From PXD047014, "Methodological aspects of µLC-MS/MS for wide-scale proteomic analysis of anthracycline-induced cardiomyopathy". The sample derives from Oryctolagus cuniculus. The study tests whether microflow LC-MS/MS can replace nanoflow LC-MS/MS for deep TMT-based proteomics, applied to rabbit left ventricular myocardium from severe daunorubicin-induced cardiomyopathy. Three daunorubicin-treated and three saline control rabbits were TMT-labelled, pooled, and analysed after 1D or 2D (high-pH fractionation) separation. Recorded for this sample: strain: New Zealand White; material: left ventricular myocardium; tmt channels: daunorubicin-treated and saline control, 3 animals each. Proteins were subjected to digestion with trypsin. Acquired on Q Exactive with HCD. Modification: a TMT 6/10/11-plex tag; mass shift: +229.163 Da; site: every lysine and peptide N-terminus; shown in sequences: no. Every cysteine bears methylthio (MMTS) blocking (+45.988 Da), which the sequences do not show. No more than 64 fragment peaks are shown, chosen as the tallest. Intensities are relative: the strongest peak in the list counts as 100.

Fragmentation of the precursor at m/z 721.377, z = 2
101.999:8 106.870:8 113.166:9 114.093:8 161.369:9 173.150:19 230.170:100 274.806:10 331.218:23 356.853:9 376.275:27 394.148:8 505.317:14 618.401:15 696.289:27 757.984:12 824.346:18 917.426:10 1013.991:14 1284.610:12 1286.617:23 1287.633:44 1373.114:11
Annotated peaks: 376.275: y1; 505.317: y2; 618.401: y3; 331.218: b1; 696.289: b4; 824.346: b5; 230.170: cleaved tag
What it could be:
1. TSCEQLEK (confident, 99%)
Modified residues: only the fixed ones; Molecular formula: C54[13C]8H106N12[15N]2O20S2; Theoretical neutral mass: 1440.7358 Da; Share of listed intensity explained: 51%; Protein: Angiotensinogen (AGT, G1SDD6); Precursor neutral mass: 1440.739 Da; Order not shown by the fragments: S2-E4